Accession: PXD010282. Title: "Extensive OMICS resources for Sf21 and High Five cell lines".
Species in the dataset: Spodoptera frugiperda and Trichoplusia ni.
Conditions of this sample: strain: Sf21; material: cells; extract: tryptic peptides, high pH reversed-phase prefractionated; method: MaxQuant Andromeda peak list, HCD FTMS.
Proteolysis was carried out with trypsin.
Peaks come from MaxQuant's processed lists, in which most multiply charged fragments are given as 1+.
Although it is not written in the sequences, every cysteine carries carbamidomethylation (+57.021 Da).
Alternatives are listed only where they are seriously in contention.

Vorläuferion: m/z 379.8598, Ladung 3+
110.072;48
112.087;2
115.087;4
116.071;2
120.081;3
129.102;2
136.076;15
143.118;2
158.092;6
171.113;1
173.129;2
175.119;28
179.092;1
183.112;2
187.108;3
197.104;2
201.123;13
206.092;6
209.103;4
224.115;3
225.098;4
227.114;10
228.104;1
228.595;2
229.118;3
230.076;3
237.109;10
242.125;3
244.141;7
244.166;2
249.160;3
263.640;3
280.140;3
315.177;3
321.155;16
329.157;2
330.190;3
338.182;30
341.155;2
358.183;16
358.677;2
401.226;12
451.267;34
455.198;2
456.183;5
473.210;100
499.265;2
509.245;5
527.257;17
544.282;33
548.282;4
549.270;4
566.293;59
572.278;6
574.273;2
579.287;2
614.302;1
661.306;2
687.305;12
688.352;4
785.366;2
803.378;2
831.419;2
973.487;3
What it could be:
1. SRNDVDLYR (confidence 99%)
Modified residues: none
Molecular formula: C47H76N16O17
Precursor mass error: +0.1 ppm
Explained intensity: 72%
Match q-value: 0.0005
Stretches of unproven order: S1-R2
Assigned peaks: y_1 +R = 175.119, y_2 +Y = 338.182, y_3 +L = 451.267, y_4 +D = 566.293, b_2 +SR = 244.141, b_3 +N = 358.183, b_4 +D = 473.210, b_4(2+) = 237.109, b_5 +V = 572.278, b_6 +D = 687.305, y_1-NH3 = 158.092, y_2-NH3 = 321.155, y_4-H2O = 548.282, y_4-NH3 = 549.270, b_2-NH3 = 227.114, b_3-NH3 = 341.155, b_4-H2O = 455.198, b_4-NH3 = 456.183, b_4-H2O(2+) = 228.104, b_4-NH3(2+) = 228.595, a_3 = 330.190, a_5 = 544.282, internal-DL-CO = 201.123, internal-DL = 229.118, internal-ND = 230.076, imm R-NH3 = 112.087, imm Y = 136.076